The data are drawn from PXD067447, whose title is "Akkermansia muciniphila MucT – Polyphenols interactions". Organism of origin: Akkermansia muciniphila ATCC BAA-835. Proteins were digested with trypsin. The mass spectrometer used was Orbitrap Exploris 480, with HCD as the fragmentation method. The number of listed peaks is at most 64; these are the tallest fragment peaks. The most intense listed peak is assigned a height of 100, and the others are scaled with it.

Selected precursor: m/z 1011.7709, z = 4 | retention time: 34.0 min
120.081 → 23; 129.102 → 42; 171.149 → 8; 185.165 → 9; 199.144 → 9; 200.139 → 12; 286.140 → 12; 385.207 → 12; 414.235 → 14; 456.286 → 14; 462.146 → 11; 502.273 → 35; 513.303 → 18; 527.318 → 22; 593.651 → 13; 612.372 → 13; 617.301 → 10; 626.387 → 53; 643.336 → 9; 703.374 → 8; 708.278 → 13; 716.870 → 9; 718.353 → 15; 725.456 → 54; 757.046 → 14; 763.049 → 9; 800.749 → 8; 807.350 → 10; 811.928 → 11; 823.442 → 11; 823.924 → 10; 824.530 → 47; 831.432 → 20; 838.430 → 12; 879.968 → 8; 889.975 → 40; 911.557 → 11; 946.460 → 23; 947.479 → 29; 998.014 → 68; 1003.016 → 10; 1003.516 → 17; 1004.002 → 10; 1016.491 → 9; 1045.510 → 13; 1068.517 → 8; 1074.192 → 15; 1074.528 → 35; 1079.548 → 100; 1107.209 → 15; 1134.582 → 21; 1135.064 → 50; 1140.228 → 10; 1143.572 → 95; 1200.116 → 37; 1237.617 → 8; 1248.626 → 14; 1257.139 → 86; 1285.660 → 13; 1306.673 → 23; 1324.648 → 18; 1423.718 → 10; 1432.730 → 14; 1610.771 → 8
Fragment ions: 502.27 = y4, 617.30 = y5 +D, 718.35 = y6 +T, 831.43 = y7 +L, 946.46 = y8 +D, 1237.62 = y10 +YK, 1324.65 = y11 +S, 1423.72 = y12 +V, 811.93 = y14++ +AK, 889.98 = y16++ +GV, 593.65 = y16+++, 947.48 = y17++ +D, 998.01 = y18++ +T, 1079.55 = y19++ +Y, 1143.57 = y20++ +Q, 1200.12 = y21++ +I, 1257.14 = y22++ +N, 838.43 = y22+++, 1306.67 = y23++ +V, 1610.77 = y29++, 1074.19 = y29+++, 1107.21 = y30+++ +V, 1140.23 = y31+++ +V, 456.29 = b4, 527.32 = b5 +A, 626.39 = b6 +V, 725.46 = b7 +V, 824.53 = b8 +V, 911.56 = b9 +S, 1285.66 = b13, 643.34 = b13++, 1432.73 = b14 +F, 716.87 = b14++, 879.97 = b17++ +VNI, 1135.06 = y20-NH3++, 1248.63 = y22-NH3++, 185.17 = a2, 171.15 = int. VV-CO, 199.14 = int. VV, 200.14 = int. AK, 286.14 = int. DAV, 385.21 = int. DAVV, 414.24 = int. KDAV, 120.08 = F immonium, 1074.53 = y29+++ isotope
First choice: VLKDAVVVSSGDDFVNIQYTDGVAKVSYKDLTDAQQR (0.99)
Calculated monoisotopic mass: 4043.0488 Da
Matched intensity: 82%
Bond coverage: 24 of 36
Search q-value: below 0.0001
Protein: Uncharacterized protein (Amuc_1426, B2UKX5)
Residues: 29-65
Stretches of unproven order: V1-D4, S10-D13, G22-V23, A24-K25, Y28-K29, A34-R37